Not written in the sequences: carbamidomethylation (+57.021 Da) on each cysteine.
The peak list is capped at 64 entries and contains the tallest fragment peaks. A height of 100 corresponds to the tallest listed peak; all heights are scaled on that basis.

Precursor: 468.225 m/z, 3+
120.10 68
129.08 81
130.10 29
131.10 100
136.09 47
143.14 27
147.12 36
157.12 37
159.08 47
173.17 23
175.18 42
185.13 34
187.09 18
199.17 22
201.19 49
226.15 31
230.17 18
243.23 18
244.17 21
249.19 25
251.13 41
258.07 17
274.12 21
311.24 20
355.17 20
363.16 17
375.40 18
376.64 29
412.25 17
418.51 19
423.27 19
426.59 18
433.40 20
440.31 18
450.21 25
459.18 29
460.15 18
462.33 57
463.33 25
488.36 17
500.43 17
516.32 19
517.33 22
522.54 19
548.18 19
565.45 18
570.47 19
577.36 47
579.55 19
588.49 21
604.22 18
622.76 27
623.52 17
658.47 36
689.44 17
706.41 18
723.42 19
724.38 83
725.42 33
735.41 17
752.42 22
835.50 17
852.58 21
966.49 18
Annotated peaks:
120.10,imm. F
131.10,a2
136.09,imm. Y
157.12,y1-H2O
159.08,b2
175.18,y1
274.12,b3
375.40,y3
462.33,y4
463.33,y4 isotope
565.45,y9(2+) or b10(2+)
577.36,y5
622.76,y10(2+)
658.47,y11(2+)
706.41,y6-H2O
724.38,y6
725.42,y6 isotope
835.50,y7-NH3
852.58,y7
966.49,y8
First choice: SADYNKFDSTVR [0.99]
PTMs: none
Chemical formula: C60H91N17O22
Monoisotopic mass: 1401.6525 Da
Intensity explained: 43%
Protein match: Talin (A0A913YQ65)
Position in protein: 1438-1449
Measured neutral mass: 1401.653 Da
Stretches of unproven order: T10-V11

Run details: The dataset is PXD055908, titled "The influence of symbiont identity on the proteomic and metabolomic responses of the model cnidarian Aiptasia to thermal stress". The sample was prepared from Exaiptasia diaphana. Conditions of this sample: material: host tissue fraction (symbionts removed). The enzyme used for digestion was trypsin. Note that the data were acquired on Orbitrap Fusion Lumos with HCD fragmentation. The fragment scans are low resolution (about ±0.5 m/z).